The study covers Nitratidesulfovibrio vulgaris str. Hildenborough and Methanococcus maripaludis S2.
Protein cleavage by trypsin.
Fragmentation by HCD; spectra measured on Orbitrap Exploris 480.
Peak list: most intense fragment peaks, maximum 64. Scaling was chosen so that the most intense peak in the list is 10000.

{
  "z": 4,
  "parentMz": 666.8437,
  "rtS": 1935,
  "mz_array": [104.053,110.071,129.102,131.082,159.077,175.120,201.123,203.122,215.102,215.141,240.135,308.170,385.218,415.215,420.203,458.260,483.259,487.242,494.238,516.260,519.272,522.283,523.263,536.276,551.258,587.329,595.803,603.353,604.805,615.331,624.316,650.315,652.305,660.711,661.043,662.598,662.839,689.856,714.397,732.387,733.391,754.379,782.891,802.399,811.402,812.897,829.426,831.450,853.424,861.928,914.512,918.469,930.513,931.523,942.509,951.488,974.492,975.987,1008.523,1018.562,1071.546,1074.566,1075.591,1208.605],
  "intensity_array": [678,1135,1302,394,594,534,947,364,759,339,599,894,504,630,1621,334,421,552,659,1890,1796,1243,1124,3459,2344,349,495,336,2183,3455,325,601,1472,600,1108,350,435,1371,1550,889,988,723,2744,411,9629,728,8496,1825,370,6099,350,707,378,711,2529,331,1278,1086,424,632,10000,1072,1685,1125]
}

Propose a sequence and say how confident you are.
KAGQMVVDITGGEGIHPPNLMVGGMR
Reliability: 99%

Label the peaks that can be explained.
175.120 → y1
420.203 → y4
519.272 → y5
650.315 → y6
974.492 → y9
1071.546 → y10
536.276 → y10++
1208.605 → y11
604.805 → y11++
689.856 → y13++
754.379 → y14++
782.891 → y15++
811.402 → y16++
861.928 → y17++
918.469 → y18++
975.987 → y19++
385.218 → b4
516.260 → b5
615.331 → b6
308.170 → b6++
714.397 → b7
829.426 → b8
415.215 → b8++
942.509 → b9
522.283 → b10++
951.488 → b19++
802.399 → y16-H2O++
853.424 → y17-NH3++
240.135 → b3-NH3
914.512 → a9
131.082 → internal TG-CO
159.077 → internal TG
215.102 → internal VD
215.141 → internal IT
104.053 → immonium M
110.071 → immonium H

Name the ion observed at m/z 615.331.
The ion b6 accounts for m/z 615.331: the first 6 residues (KAGQMV), charge 1+.

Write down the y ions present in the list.
y1, y4, y5, y6, y9, y10, y11, y13, y14, y15, y16, y17, y18 and y19.